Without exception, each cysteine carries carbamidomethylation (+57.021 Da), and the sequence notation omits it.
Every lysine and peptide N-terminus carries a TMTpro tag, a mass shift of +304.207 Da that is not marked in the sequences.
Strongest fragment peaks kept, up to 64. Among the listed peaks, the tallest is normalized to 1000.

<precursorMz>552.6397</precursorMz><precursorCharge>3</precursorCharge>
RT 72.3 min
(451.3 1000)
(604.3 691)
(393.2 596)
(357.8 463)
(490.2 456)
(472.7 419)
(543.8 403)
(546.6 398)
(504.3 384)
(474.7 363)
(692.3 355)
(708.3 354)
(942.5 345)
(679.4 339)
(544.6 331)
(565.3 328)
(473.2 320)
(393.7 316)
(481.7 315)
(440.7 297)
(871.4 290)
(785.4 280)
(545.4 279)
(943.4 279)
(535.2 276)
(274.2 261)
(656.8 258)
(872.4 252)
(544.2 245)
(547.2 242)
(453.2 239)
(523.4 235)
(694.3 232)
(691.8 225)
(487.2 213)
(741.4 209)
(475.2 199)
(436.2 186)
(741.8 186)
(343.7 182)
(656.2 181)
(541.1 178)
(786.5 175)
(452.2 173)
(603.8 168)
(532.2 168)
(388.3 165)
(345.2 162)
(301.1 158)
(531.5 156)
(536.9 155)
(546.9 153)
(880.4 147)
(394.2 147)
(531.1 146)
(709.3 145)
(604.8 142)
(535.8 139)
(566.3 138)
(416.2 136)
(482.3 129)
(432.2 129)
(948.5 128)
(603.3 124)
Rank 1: AQPLAYYEAAVR - 99%
PTMs: only the fixed ones
Precursor error: -1.9 ppm
Cleavages seen: 9 of 11
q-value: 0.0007
Organism: Homo sapiens
Precursor neutral mass: 1654.897 Da
Residues whose order the peaks leave open: A1-Q2, P3-L4
Annotation: y2 (274.2), y3 (345.2), y4 (416.2), y7++ (436.2), b6++ (474.7), b2 (504.3), y5 (545.4), parent-H2O+++ (546.6), b10++ (692.3), y6 (708.3), y6 isotope (709.3), b11++ (741.4), b5 (785.4), b5 isotope (786.5), y7 (871.4), y8 (942.5), b6 (948.5)

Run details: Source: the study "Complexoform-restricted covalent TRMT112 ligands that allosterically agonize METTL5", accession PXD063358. Origin (species): Homo sapiens. Sample details: strain: Ramos; material: cells; extract: streptavidin enrichment of probe-labelled proteins (protein-directed ABPP); method: TMT multiplex, MS3, Orbitrap; multiplexed conditions: DMSO or competitors FWG-1A, FWG-1B, FWG-2A, FWG-2B (50 µM, 3 h) followed by alkyne probes FWG-3A, FWG-3B, FWG-4A, FWG-4B (10 µM, 1 h); fraction: 08. Proteolytic enzyme: trypsin. Fragmentation method: CID. Fragment masses are of low resolution, good to about 0.5 m/z.